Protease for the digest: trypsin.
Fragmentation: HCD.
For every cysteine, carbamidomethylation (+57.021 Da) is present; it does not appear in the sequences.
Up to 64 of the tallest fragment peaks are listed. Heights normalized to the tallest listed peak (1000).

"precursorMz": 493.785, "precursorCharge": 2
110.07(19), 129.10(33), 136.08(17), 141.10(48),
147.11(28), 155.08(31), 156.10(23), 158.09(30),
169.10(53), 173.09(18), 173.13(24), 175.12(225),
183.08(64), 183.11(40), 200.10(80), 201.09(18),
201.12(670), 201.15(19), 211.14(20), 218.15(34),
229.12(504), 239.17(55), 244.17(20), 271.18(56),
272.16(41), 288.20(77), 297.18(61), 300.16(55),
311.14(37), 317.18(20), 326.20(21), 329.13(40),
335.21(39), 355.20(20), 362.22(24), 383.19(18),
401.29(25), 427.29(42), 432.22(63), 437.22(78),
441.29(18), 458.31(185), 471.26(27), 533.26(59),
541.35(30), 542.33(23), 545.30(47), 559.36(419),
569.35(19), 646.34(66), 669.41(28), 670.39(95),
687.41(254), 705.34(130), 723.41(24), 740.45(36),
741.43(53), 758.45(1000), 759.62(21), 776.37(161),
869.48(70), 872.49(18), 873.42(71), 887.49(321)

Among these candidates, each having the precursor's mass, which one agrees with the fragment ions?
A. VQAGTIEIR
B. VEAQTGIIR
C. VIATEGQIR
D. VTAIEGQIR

VEAQTGIIR, choice B.

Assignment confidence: high
Peak annotations: y1 +R = 175.12, y2 +I = 288.20, y3 +I = 401.29, y4 +G = 458.31, y5 +T = 559.36, y6 +Q = 687.41, y7 +A = 758.45, y8 +E = 887.49, b2 +VE = 229.12, b3 +A = 300.16, y1-NH3 = 158.09, y2-NH3 = 271.18, y4-NH3 = 441.29, y5-H2O = 541.35, y5-NH3 = 542.33, y6-H2O = 669.41, y6-NH3 = 670.39, y6-H2O 2+ = 335.21, y7-H2O = 740.45, y7-NH3 = 741.43, y8-H2O = 869.48, a2 = 201.12, a3 = 272.16, EA-CO internal = 173.09, EA-H2O internal = 183.08, AQ internal = 200.10, EA internal = 201.09